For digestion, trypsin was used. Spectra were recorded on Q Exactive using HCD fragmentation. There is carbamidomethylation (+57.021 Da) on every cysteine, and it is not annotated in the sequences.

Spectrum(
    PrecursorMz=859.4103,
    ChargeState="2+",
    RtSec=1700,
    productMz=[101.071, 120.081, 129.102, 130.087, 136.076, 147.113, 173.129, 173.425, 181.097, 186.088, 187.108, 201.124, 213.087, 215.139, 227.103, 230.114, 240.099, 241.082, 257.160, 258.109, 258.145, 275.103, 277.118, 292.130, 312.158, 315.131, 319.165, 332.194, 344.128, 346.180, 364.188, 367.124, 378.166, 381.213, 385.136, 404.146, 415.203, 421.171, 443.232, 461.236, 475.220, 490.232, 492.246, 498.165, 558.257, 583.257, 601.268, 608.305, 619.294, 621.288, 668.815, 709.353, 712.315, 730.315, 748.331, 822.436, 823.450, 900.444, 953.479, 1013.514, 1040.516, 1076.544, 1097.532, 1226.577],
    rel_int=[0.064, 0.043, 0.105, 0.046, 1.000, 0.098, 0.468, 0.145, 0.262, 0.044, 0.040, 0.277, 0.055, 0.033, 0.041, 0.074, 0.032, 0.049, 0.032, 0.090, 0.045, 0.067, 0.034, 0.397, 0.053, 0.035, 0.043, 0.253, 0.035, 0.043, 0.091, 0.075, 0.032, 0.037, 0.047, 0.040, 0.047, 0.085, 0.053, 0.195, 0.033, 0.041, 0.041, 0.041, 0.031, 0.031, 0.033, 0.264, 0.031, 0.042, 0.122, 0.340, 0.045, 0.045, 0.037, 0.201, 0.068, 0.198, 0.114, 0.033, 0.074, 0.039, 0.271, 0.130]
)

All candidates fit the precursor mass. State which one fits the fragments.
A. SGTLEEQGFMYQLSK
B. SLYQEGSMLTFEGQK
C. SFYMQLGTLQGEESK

B fits best. Looking at matched b and y ions, we get 1 for A, 14 for B and 2 for C.

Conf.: confident, 99%
Assignments:
- 101.071: immonium Q
- 120.081: immonium F
- 129.102: y1-H2O
- 130.087: y1-NH3
- 136.076: immonium Y
- 147.113: y1
- 173.129: a2
- 186.088: int(GQ)
- 201.124: b2
- 215.139: int(LT)
- 230.114: int(QE-CO)
- 240.099: int(QE-H2O)
- 257.160: y2-H2O
- 258.109: int(QE)
- 258.145: y2-NH3
- 277.118: int(FE)
- 292.130: int(YQ)
- 315.131: int(QEG)
- 332.194: y3
- 346.180: b3-H2O
- 364.188: b3
- 378.166: int(TFE)
- 421.171: int(YQE)
- 461.236: y4
- 475.220: b4-NH3
- 492.246: b4
- 608.305: y5
- 621.288: b5
- 668.815: y12-H2O^2+
- 709.353: y6
- 822.436: y7
- 953.479: y8
- 1040.516: y9
- 1097.532: y10
- 1226.577: y11